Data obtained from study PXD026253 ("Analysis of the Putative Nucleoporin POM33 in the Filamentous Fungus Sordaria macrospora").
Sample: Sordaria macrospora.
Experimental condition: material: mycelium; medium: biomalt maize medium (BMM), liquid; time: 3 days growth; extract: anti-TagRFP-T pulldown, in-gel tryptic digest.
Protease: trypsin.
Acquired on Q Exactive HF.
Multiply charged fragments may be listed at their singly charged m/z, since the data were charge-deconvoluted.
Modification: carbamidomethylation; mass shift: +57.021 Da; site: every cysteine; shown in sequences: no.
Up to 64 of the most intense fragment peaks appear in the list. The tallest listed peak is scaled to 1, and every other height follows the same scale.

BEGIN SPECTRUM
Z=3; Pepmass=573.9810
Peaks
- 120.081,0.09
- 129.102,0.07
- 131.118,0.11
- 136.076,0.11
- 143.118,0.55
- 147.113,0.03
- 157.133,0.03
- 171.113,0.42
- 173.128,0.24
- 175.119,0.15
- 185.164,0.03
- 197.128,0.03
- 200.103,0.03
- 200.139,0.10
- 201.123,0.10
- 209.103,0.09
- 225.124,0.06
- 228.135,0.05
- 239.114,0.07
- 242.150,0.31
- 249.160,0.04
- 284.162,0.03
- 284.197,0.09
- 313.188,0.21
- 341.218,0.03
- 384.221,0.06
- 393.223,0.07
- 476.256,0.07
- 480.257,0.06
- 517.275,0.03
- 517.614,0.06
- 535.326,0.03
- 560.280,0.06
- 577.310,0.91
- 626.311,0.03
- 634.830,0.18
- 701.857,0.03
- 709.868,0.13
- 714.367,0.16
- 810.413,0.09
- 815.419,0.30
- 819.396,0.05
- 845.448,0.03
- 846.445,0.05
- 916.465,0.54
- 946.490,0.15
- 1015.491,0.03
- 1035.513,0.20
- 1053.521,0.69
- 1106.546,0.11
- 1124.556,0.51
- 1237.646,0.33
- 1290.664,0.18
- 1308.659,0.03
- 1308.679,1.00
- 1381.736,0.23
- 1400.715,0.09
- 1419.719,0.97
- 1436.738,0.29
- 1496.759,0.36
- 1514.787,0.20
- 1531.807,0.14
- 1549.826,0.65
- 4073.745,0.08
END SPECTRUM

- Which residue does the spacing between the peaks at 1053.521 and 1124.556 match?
  The residue mass of alanine (A) is 71.037, which matches the gap of 71.035.

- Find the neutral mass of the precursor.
  Neutral mass: 1718.921 Da; formula: (m/z − 1.00728) × 3.

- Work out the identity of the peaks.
  imm F at 120.081; a2 at 143.118; b2 at 171.113; y1 at 175.119; internal QA at 200.103; internal AH at 209.103; internal HT at 239.114; internal LQ at 242.150; b3 at 284.197; internal LQA at 313.188; internal VLQ at 341.218; internal QALA at 384.221; y3 at 393.223; y4 at 480.257; y5-NH3 at 560.280; y5 at 577.310; y13-H2O^2 at 709.868; y6 at 714.367; y7 at 815.419; y8 at 916.465; y9-H2O at 1035.513; y9 at 1053.521; y10-H2O at 1106.546; y10 at 1124.556; y11 at 1237.646; y12-H2O at 1290.664; y12 at 1308.679; y13-NH3 at 1419.719; y13 at 1436.738; y14-H2O at 1531.807; y14 at 1549.826

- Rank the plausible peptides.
  AVLQALAHTTHPSAFR
Probability correct: 99%

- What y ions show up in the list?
  y1, y3, y4, y5, y6, y7, y8, y9, y10, y11, y12, y13 and y14.